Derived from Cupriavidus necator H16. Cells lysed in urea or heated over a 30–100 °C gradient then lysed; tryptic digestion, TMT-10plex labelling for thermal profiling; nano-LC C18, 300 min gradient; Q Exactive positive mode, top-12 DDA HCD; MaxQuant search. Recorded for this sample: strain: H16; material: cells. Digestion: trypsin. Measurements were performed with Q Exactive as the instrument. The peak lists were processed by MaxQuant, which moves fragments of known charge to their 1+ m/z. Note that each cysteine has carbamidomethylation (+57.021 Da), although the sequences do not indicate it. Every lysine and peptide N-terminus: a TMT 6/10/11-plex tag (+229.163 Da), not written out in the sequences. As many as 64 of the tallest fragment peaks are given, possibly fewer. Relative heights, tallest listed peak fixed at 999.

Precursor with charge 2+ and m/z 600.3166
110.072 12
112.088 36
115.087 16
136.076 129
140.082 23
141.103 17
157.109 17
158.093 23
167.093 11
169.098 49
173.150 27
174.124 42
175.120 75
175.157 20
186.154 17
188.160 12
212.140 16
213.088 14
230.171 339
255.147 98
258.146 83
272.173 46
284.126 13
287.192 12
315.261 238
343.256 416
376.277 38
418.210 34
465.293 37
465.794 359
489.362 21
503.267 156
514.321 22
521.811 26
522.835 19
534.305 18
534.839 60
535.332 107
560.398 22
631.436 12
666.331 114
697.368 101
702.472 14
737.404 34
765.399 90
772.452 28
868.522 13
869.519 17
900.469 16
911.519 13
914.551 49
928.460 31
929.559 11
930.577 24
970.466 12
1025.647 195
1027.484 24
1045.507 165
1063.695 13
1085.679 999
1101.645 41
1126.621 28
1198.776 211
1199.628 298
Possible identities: {"GTDYVYPR": 0.99}
Calculated monoisotopic mass: 1198.6185 Da; Precursor neutral mass: 1198.619 Da
Matched peaks:
112.088	imm(R-NH3)
136.076	imm(Y)
157.109	y1-H2O
158.093	y1-NH3
175.120	y1
230.171	tag ion
255.147	y2-NH3
272.173	y2
287.192	b1
418.210	y3-NH3
503.267	b3
534.305	y4
666.331	b4
697.368	y5
737.404	a5
765.399	b5
900.469	a6
928.460	b6
1199.628	prec